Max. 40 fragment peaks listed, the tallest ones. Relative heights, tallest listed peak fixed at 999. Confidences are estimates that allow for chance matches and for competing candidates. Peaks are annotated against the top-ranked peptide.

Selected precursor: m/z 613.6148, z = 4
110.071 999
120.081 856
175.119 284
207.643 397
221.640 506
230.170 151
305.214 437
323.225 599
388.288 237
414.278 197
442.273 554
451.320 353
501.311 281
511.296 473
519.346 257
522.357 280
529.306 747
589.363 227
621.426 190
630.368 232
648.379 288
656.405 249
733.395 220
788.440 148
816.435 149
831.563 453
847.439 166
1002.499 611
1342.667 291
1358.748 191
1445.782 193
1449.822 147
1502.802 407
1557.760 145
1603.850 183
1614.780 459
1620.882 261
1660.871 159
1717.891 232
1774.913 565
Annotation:
451.320 y1
522.357 y2
621.426 y3
831.563 y5
519.346 b2
656.405 b3
816.435 b4
1002.499 b6
1620.882 b8
1603.850 b8-NH3
788.440 a4
110.071 immonium H
305.214 cleaved tag
Top hit: (tmtpro)-LTHC(cam)ADWK(tmtpro)PLVAK(tmtpro)
ID confidence: 99%
Modified residues: a TMTpro tag on the N-terminus, carbamidomethylation on C4, a TMTpro tag on K8 and a TMTpro tag on K13 | Elemental formula: C94[13C]21H186N22[15N]6O27S | Error: +0.5 ppm | Share of listed intensity explained: 33% | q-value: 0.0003 | Protein: Tudor and KH domain-containing protein (Tdrkh, A6K2Q7) | Residues whose order the peaks leave open: L1-T2, A5-D6, W7-K8, P9-L10

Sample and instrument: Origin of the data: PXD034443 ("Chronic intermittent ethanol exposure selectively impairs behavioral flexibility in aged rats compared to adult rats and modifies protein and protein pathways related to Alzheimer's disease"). The specimen is from Rattus norvegicus. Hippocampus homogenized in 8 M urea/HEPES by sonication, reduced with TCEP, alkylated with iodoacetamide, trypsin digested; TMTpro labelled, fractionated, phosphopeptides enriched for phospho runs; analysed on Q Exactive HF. The sample: material: hippocampus; time: aged (70 weeks old at start); tmt mix: ethanol gavage and water gavage rats; fraction: 18. Peptides were generated by digestion with trypsin. Analysis was carried out on Q Exactive HF.